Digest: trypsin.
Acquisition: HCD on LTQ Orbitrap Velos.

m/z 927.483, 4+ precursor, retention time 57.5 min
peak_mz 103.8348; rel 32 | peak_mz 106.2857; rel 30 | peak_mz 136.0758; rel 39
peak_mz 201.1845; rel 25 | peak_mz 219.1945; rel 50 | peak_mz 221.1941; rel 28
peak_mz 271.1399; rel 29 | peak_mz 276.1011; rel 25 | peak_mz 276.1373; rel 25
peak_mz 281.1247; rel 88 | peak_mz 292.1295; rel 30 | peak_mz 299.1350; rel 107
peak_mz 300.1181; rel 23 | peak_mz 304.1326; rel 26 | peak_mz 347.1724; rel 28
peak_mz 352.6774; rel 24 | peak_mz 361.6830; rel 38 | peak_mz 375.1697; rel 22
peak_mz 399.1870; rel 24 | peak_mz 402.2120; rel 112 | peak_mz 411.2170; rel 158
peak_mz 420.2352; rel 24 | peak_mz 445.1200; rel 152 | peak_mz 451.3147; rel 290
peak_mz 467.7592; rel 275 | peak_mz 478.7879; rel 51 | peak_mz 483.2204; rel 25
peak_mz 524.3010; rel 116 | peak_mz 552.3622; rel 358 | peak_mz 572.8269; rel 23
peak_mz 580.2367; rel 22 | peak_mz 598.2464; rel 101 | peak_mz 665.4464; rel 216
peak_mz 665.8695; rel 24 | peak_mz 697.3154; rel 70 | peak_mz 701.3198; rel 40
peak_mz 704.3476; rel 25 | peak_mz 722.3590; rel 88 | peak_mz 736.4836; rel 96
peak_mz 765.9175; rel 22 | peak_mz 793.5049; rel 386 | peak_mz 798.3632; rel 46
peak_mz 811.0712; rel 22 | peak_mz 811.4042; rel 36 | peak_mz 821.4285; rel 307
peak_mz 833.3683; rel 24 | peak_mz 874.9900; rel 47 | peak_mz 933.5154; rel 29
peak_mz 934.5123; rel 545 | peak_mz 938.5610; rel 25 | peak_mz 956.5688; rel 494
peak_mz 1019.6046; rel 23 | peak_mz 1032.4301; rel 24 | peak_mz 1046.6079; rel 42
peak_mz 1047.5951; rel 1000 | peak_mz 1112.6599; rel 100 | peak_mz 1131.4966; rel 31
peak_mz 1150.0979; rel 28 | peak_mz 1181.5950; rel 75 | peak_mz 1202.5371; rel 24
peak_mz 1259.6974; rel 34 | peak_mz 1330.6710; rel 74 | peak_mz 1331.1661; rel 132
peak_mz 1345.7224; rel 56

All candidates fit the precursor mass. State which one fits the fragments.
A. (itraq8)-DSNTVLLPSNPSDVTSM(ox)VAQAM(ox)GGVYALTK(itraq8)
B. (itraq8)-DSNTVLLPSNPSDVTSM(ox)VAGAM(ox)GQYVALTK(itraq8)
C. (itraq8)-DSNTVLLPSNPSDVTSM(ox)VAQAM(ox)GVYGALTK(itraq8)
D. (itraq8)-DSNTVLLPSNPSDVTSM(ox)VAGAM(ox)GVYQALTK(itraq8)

Candidate C: (itraq8)-DSNTVLLPSNPSDVTSM(ox)VAQAM(ox)GVYGALTK(itraq8).

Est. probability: 0.99
Fragment assignments:
| m/z | ion |
|---|---|
| 451.3147 | y1 +K(itraq8) |
| 552.3622 | y2 +T |
| 665.4464 | y3 +L |
| 736.4836 | y4 +A |
| 793.5049 | y5 +G |
| 956.5688 | y6 +Y |
| 478.7879 | y6++ |
| 1112.6599 | y8 +GV |
| 1259.6974 | y9 +M(ox) |
| 665.8695 | y10++ +A |
| 1181.5950 | y20++ |
| 1330.6710 | y23++ +PSN |
| 420.2352 | b1 +(itraq8)-D |
| 722.3590 | b4 +SNT |
| 821.4285 | b5 +V |
| 934.5123 | b6 +L |
| 1047.5951 | b7 +L |
| 1345.7224 | b10 +PSN |
| 938.5610 | y6-H2O |
| 704.3476 | b4-H2O |
| 1019.6046 | a7 |
| 271.1399 | int AQA |
| 276.1011 | int AM(ox)G |
| 281.1247 | int PSN-H2O |
| 292.1295 | int YGA |
| 299.1350 | int PSN |
| 300.1181 | int PSD |
| 304.1326 | int M(ox)GV |
| 375.1697 | int AM(ox)GV |
| 399.1870 | int PSDV |
| 483.2204 | int PSNPS |
| 598.2464 | int PSNPSD |
| 136.0758 | immonium Y |
| 1331.1661 | y23++ 13C |